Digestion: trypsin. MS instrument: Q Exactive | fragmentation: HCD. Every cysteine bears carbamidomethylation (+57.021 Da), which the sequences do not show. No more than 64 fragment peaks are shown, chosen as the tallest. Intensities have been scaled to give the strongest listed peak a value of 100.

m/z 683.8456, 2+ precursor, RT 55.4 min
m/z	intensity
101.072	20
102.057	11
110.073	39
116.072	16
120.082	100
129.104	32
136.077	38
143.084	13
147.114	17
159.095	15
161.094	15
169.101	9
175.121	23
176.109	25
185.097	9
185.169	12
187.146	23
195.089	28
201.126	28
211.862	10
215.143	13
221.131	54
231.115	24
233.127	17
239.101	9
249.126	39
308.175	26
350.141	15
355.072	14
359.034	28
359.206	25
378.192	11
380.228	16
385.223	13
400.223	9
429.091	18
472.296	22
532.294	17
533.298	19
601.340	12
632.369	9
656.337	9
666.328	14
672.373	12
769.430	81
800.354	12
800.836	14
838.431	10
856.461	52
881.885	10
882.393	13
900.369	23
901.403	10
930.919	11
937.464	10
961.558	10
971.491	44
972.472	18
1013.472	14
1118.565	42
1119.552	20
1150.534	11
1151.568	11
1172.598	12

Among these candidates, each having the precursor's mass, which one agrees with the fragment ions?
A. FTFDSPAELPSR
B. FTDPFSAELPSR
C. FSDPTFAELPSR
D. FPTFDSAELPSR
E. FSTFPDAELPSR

Which one? A, FTFDSPAELPSR. Looking at matched b and y ions, we get 10 for A, 7 for B, 6 for C, 5 for D and 5 for E.

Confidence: high
What each peak is: 120.082 -> immonium F, 769.430 -> y7, 221.131 -> a2, 856.461 -> y8, 971.491 -> y9, 1118.565 -> y10, 249.126 -> b2, 359.206 -> y3, 231.115 -> b2-H2O, 175.121 -> y1, 472.296 -> y4, 350.141 -> internal FDS, 385.223 -> y7^2, 672.373 -> y6, 601.340 -> y5, 102.057 -> immonium E, 378.192 -> b3-H2O